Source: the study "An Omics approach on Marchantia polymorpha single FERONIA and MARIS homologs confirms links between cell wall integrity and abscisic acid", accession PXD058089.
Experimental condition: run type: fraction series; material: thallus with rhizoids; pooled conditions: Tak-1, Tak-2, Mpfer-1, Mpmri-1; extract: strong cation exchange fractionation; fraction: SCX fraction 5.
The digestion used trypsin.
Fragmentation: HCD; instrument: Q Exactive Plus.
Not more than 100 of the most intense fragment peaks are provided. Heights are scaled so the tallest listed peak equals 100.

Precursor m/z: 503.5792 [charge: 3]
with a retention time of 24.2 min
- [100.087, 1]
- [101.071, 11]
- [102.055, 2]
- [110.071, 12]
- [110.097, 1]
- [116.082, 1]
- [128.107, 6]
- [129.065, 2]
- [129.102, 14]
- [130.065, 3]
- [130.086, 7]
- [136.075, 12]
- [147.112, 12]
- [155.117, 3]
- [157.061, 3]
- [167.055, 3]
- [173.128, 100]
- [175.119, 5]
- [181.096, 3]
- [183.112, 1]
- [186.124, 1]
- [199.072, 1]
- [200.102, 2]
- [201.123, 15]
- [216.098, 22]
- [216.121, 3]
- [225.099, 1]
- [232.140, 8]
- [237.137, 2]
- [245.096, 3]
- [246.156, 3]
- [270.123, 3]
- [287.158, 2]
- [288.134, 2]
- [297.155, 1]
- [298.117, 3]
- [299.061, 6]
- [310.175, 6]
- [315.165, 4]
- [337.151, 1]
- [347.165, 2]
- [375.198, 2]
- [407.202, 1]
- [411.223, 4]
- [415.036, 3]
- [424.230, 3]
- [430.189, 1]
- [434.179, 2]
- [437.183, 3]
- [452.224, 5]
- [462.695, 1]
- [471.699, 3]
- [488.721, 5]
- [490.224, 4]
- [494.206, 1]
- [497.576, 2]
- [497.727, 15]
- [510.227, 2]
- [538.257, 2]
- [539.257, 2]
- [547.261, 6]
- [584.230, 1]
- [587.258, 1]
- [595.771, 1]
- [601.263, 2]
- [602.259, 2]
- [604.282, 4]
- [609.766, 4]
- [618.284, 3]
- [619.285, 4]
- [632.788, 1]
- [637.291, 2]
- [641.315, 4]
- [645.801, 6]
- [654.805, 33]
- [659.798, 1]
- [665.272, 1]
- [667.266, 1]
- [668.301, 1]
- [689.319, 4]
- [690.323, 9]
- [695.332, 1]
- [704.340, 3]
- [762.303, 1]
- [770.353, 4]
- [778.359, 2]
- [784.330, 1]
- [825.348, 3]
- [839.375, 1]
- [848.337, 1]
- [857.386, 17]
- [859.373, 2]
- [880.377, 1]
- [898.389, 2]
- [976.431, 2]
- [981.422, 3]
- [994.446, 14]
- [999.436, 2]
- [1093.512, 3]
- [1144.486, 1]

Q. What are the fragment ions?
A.
173.128: a2+
654.805: y11++
216.098: int. TN
857.386: y7+
201.123: b2+
497.727: y8++
994.446: y8+
129.102: y1-H2O+
136.075: immonium Y
147.112: y1+
110.071: immonium H
130.086: y1-NH3+
547.261: y9++
310.175: y2+
645.801: y11-H2O++
452.224: int. TNVH
488.721: y8-H2O++
411.223: y3+
770.353: y6+
604.282: y10++
315.165: int. VTN
641.315: y5+
704.340: y12++
1093.512: y9+
497.576: parent-H2O+++
538.257: y9-H2O++
102.055: immonium E
976.431: y8-H2O+
695.332: y12-H2O++
225.099: int. HS
183.112: b2-H2O+
297.155: int. VTN-H2O
839.375: y7-H2O+
595.771: y10-NH3++

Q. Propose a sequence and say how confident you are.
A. TVTNVHSETETYK
Assignment confidence: 0.99

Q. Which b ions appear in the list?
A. b2.